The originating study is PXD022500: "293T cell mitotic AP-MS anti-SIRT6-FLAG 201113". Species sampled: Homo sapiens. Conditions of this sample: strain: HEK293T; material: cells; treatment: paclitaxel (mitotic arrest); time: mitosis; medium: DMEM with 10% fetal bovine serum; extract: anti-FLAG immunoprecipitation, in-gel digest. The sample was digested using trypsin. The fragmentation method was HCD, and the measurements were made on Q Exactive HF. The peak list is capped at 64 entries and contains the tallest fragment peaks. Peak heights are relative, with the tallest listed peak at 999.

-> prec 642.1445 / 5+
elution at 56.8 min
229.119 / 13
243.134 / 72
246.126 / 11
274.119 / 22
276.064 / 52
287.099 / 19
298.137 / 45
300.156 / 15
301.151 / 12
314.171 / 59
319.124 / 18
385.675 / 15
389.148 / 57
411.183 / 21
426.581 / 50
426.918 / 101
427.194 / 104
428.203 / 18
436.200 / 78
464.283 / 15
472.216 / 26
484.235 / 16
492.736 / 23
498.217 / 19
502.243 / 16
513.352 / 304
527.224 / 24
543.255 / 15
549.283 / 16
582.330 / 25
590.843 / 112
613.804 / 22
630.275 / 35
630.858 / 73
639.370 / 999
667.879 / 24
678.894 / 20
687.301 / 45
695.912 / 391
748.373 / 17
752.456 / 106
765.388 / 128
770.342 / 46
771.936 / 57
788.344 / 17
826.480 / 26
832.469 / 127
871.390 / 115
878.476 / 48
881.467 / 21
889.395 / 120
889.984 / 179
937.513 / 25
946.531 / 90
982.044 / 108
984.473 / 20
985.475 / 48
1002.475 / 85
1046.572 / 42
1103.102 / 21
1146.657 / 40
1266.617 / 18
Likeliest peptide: [+57.0215]-KDGNASGTTLLEALDC[+57.0215]ILPPTRPTDKPLR (tentative, 60%); or K[+57.0215]DGNASGTTLLEALDC[+57.0215]ILPPTRPTDKPLR (speculative, 10%); or KD[+57.0215]GNASGTTLLEALDC[+57.0215]ILPPTRPTDKPLR (speculative, 5%)
The doubt is over which residue is modified.
Peak identities for the leading candidate: {"229.119": "LD internal", "243.134": "LE internal", "276.064": "DC[+57.0215] internal", "287.099": "DGN internal", "300.156": "ALD internal", "301.151": "b2", "314.171": "LEA internal", "385.675": "b8-18^2", "389.148": "LDC[+57.0215] internal", "426.581": "y11^3", "436.200": "b9-18^2", "464.283": "y12^3", "472.216": "b4", "492.736": "b10-18^2", "513.352": "y4", "543.255": "b5", "549.283": "b11-18^2", "582.330": "y10-17^2", "590.843": "y10^2", "613.804": "b12-18^2", "630.275": "b6", "630.858": "y11-17^2", "639.370": "y11^2", "687.301": "b7", "695.912": "y12^2", "752.456": "y13^2", "770.342": "b8-18", "788.344": "b8", "826.480": "y7", "832.469": "y14^2", "871.390": "b9-18", "881.467": "y15-17^2", "889.395": "b9", "889.984": "y15^2", "937.513": "y16-18^2", "946.531": "y16^2", "982.044": "y17^2", "984.473": "b10-18", "985.475": "b10-17", "1002.475": "b10", "1046.572": "y18^2", "1103.102": "y19^2"}